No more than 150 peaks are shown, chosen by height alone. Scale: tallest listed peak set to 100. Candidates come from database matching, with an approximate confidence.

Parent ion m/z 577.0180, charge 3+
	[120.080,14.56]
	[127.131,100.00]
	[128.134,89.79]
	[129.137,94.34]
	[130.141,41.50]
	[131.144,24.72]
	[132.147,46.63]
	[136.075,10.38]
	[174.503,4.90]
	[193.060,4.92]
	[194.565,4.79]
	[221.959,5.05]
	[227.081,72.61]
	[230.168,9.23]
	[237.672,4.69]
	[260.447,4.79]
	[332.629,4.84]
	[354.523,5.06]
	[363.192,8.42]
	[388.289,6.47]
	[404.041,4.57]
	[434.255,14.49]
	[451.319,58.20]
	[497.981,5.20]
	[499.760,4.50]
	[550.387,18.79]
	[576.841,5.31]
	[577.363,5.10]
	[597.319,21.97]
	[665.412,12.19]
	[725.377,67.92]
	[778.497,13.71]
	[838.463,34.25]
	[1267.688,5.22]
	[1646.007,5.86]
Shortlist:
1. (tmtpro)-EYQILLDVK(tmtpro) 99%
Mods: a TMTpro tag on the N-terminus and a TMTpro tag on K9
Monoisotopic mass: 1728.0319 Da
Backbone bonds with an ion: 8 of 8
Taxon: Homo sapiens
Neutral mass: 1728.032 Da
Peak assignments:
127.13 reporter
128.13 reporter
129.14 reporter
130.14 reporter
131.14 reporter
132.15 reporter
136.08 Y immonium
434.26 b1
451.32 y1
550.39 y2
597.32 b2
665.41 y3
725.38 b3
778.50 y4
838.46 b4

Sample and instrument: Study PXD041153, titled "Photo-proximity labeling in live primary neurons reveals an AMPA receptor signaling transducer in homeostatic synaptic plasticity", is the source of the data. Species: Rattus norvegicus. Photo-proximity labeling with antibody-conjugated flavin photocatalysts was used in live primary rat neurons to biotinylate and recover proteins near the GluA1 subunit of AMPA receptors. Enriched proteins were quantified by TMT multiplexed proteomics to find interactors, leading to a calcium sensor involved in homeostatic plasticity. Experimental condition: material: primary neurons. Digestion of the proteins employed trypsin. The instrument in this experiment was Orbitrap Exploris 480. These are deconvoluted peaks, so an ion of higher charge, the precursor included, can appear at its 1+ m/z.